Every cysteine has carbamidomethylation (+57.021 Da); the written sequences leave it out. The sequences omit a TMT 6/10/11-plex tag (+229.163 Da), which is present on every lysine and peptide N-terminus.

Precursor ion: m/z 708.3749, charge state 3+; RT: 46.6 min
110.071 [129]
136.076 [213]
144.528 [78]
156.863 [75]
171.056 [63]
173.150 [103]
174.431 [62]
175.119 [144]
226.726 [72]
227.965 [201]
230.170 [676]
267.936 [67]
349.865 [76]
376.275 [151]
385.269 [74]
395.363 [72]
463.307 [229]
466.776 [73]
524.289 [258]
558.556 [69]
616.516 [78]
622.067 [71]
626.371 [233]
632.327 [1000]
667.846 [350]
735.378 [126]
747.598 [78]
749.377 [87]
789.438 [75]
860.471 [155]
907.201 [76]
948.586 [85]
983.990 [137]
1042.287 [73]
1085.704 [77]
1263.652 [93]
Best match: EKSEDTDAYYSK
How sure: confident
Alternatives: none
Chemical formula: C85[13C]12H150N17[15N]3O32 | Monoisotopic mass: 2122.1039 Da | Error: -0.5 ppm | Explained intensity: 63% | Bonds covered: 7 of 11 | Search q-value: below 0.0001 | Species: Drosophila melanogaster | Order not fixed by the main ion series: E1-E4, T6-D7
Peak identities: b7(2+) (632.327), whole tag (230.170), b8(2+) (667.846), b5(2+) (524.289), y3 (626.371), y2 (463.307), immonium Y (136.076), y5 (860.471), y1 (376.275), b7 (1263.652), b9(2+) (749.377), y4 (789.438), b4(2+) (466.776)

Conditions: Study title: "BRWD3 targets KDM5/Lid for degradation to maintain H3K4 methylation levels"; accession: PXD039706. The analysed material came from Drosophila melanogaster. The sample: material: embryos; time: 18-24 h after egg laying; extract: anti-HA immunoprecipitation; mixed conditions: BRWD3-HA IP and Oregon-R control IP, 3 replicates each. Peptides were produced with trypsin as the protease. Instrument: Orbitrap Fusion; fragmentation: HCD.